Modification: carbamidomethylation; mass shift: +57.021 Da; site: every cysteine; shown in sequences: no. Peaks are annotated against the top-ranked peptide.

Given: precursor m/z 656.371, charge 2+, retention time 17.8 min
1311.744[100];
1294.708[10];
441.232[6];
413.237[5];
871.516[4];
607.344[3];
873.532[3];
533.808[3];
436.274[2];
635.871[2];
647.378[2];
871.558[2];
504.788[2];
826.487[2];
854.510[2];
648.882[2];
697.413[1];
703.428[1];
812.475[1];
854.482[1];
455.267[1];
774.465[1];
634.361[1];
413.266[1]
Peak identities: [(441.23, "b4"), (504.79, "y9(2+)"), (703.43, "y6"), (774.47, "y7"), (854.48, "y8-NH3"), (871.52, "y8"), (1311.74, "precursor")]
Peptide candidates:
  VFGHPASIATRR - strong, 90%
Mods: none
Elemental formula: C58H94N20O15
Calculated monoisotopic mass: 1310.7208 Da
Explained intensity: 73%
Bonds covered: 4 of 11
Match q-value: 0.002
Order not shown by the fragments: V1-G3, S7-R12

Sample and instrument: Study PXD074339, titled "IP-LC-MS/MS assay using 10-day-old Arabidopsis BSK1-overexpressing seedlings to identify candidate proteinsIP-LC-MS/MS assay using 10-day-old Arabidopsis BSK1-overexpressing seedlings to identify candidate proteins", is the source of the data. Species of origin: Arabidopsis thaliana. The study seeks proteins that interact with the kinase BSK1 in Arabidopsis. Experimental condition: material: seedlings; time: 10 days; extract: anti-GFP immunoprecipitation. Proteins were proteolysed with trypsin. Fragmentation by CID; spectra measured on timsTOF Pro.